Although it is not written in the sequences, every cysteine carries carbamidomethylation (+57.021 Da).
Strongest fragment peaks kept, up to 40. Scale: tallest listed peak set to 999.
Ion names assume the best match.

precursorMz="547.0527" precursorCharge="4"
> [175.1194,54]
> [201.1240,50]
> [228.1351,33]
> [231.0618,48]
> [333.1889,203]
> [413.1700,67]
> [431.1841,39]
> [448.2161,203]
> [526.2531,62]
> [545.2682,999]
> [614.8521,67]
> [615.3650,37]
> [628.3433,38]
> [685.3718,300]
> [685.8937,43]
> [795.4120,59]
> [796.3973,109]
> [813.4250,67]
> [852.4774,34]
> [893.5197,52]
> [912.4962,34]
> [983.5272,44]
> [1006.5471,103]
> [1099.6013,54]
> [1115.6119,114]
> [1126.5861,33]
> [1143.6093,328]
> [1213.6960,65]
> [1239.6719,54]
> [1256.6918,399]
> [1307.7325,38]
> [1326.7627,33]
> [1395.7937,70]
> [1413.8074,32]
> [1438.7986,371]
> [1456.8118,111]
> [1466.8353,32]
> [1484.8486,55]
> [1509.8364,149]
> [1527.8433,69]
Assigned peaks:
545.2682: y(5)
1256.6918: b(10)
1438.7986: b(12)-H2O
1143.6093: b(9)
333.1889: y(3)
448.2161: y(4)
1509.8364: b(13)-H2O
1115.6119: a(9)
1456.8118: b(12)
1006.5471: b(8)
1527.8433: b(13)
1239.6719: b(10)-NH3
175.1194: y(1)
201.1240: int LS
1126.5861: b(9)-NH3
Top hit: (carb)-LYRPFSAKHLLSALPDSAR (0.80); else LYRPFSAK(carb)HLLSALPDSAR (0.05); else none of these (0.15)
Taxon: Enterobacter cloacae

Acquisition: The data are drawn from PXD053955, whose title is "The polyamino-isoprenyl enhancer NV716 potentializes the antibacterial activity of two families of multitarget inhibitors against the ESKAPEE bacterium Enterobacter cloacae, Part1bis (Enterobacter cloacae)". Taxonomy: Enterobacter cloacae. The proteins had been digested by trypsin. Instrument for these spectra: Q Exactive Plus. Processing: isotope clusters collapsed and converted to charge 1; other peaks left as measured.